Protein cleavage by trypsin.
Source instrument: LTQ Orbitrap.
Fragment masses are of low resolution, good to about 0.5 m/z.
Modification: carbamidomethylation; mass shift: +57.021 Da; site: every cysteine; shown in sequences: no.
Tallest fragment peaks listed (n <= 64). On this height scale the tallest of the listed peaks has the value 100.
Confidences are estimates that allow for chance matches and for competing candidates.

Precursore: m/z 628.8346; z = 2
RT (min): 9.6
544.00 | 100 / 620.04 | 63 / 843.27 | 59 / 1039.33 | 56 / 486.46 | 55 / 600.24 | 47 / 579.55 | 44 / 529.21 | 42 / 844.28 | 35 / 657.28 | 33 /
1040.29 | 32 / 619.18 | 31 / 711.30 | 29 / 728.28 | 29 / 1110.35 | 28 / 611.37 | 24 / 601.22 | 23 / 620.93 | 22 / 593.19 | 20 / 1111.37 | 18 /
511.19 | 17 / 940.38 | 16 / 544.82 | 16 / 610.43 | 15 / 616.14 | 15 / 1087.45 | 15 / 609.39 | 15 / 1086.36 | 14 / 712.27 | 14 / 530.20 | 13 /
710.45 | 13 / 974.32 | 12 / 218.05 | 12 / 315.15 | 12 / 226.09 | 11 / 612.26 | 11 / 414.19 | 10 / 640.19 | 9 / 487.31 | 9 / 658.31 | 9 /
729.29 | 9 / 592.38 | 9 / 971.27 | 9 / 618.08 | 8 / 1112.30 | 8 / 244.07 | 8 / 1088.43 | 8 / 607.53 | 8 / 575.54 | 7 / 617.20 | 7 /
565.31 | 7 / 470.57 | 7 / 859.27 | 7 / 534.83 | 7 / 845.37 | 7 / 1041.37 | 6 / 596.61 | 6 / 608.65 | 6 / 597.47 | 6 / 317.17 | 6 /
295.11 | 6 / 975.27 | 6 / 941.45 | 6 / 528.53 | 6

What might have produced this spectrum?
VADKDQPWVAK
Estimated probability: 99%

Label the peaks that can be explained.
544.00 is y9++, 620.04 is prec-H2O++, 843.27 is y7+, 1039.33 is b9+, 486.46 is y8++, 600.24 is y5+, 579.55 is y10++, 529.21 is b5+, 844.28 is y7+ iso1, 657.28 is b6+, 1040.29 is b9+ iso1, 711.30 is y6-NH3+, 728.28 is y6+, 1110.35 is b10+, 601.22 is y5+ iso1, 1111.37 is b10+ iso1, 511.19 is b5-H2O+, 940.38 is b8+, 1086.36 is y9+, 712.27 is y6-NH3+ iso1, 530.20 is b5+ iso1, 218.05 is y2+, 414.19 is b4+, 640.19 is b6-NH3+, 658.31 is b6+ iso1, 729.29 is y6+ iso1, 971.27 is y8+, 534.83 is y9-H2O++, 317.17 is y3+, 941.45 is b8+ iso1

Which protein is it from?
Lipoprotein (C0Q88_06535, A0A2N4TXB5, Ralstonia pickettii), residues 230 to 240 (shared; other genes: 2).

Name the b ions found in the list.
b4, b5, b6, b8, b9 and b10.

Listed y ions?
y2, y3, y5, y6, y7, y8, y9 and y10.